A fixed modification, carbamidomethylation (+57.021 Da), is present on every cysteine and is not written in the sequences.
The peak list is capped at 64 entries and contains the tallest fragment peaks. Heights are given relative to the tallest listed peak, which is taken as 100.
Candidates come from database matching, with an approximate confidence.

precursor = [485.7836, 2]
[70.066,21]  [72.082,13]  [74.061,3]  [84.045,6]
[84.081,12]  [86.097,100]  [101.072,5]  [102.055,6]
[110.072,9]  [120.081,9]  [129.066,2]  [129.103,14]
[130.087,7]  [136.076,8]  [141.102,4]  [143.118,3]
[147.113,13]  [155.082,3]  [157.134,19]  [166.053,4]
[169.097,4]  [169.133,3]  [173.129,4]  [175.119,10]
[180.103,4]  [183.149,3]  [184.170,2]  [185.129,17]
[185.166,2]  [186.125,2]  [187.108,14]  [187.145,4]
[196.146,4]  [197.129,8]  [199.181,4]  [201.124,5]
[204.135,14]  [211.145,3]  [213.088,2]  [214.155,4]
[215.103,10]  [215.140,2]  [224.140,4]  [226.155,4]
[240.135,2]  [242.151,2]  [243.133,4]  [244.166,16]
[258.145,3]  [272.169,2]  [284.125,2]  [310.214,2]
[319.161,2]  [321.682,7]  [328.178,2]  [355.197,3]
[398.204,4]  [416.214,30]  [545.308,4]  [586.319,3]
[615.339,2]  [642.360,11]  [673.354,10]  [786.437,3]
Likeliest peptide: LAISGIPDGK [99%]
Modifications: none; Chemical formula: C43H75N11O14; Precursor mass error: +3.2 ppm; Share of listed intensity explained: 62%; Bond coverage: 7 of 9; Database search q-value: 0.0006; Protein: Nuclear export mediator factor NEMF (CELE_Y82E9BR.18, Q9BKR5); Residues: 175-184; Measured neutral mass: 969.553 Da; Order not shown by the fragments: L1-A2, G5-I6
Peak assignments:
[70.066,21](Imm-P)  [72.082,13](?)  [74.061,3](?)  [84.045,6](?)
[84.081,12](Imm-K-NH3)  [86.097,100](Imm-L/I)  [101.072,5](?)  [102.055,6](?)
[110.072,9](?)  [120.081,9](?)  [129.066,2](?)  [129.103,14](y1-H2O)
[130.087,7](y1-NH3)  [136.076,8](?)  [141.102,4](?)  [143.118,3](?)
[147.113,13](y1)  [155.082,3](?)  [157.134,19](a2)  [166.053,4](?)
[169.097,4](?)  [169.133,3](?)  [173.129,4](int IS-CO)  [175.119,10](?)
[180.103,4](?)  [183.149,3](int IP-CO)  [184.170,2](?)  [185.129,17](b2)
[185.166,2](?)  [186.125,2](y2-H2O)  [187.108,14](y2-NH3)  [187.145,4](?)
[196.146,4](?)  [197.129,8](?)  [199.181,4](?)  [201.124,5](int IS)
[204.135,14](y2)  [211.145,3](int IP)  [213.088,2](int PD)  [214.155,4](?)
[215.103,10](?)  [215.140,2](?)  [224.140,4](?)  [226.155,4](?)
[240.135,2](int ISG-H2O)  [242.151,2](?)  [243.133,4](?)  [244.166,16](?)
[258.145,3](int ISG)  [272.169,2](?)  [284.125,2](?)  [310.214,2](?)
[319.161,2](y3)  [321.682,7](?)  [328.178,2](y7-H2O^2)  [355.197,3](int SGIP)
[398.204,4](y4-H2O)  [416.214,30](y4)  [545.308,4](?)  [586.319,3](y6)
[615.339,2](?)  [642.360,11](?)  [673.354,10](y7)  [786.437,3](y8)

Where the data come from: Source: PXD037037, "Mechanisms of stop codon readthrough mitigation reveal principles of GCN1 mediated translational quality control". Species listed for the study: Caenorhabditis elegans and Homo sapiens. Proteolysis was carried out with trypsin. The instrument was Q Exactive HF, and the fragmentation method was HCD.